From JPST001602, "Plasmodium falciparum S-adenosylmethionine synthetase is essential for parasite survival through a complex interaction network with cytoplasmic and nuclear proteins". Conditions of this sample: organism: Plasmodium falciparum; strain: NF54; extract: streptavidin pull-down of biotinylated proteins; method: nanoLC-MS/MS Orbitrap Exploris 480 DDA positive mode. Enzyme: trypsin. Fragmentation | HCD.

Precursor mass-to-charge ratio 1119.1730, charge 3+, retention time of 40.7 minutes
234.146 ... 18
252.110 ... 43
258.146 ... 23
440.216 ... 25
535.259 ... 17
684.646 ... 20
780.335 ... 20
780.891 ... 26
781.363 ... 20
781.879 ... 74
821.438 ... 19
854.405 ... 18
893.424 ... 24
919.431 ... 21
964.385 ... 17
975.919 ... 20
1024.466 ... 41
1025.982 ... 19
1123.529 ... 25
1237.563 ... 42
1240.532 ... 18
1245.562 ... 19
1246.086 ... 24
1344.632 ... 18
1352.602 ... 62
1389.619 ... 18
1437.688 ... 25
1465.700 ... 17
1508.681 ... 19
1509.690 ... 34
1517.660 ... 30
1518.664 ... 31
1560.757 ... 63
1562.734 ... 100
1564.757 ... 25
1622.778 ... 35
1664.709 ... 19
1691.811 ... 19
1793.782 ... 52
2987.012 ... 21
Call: FGVSYPEHLDDEQFEPLN(+0.98)NVMLNMMEQK [80%]; or FGVSYPEHLDDEQFEPLNN(+0.98)VMLNMMEQK [10%]
Positional isomers that this scan does not fully resolve.
Neutral mass: 3354.497 Da
Labelled peaks under the best match: y2-NH3 258.146 | PLN(+0.98)N internal 440.216 | y4 535.259 | y6 780.335 | y13²⁺ 781.879 | y7 893.424 | y8 1024.466 | y9 1123.529 | y10 1237.563 | y11 1352.602 | b12 1389.619 | y12 1465.700 | b13 1517.660 | b13+i 1518.664 | y13 1562.734 | b14 1664.709 | y14 1691.811 | b15 1793.782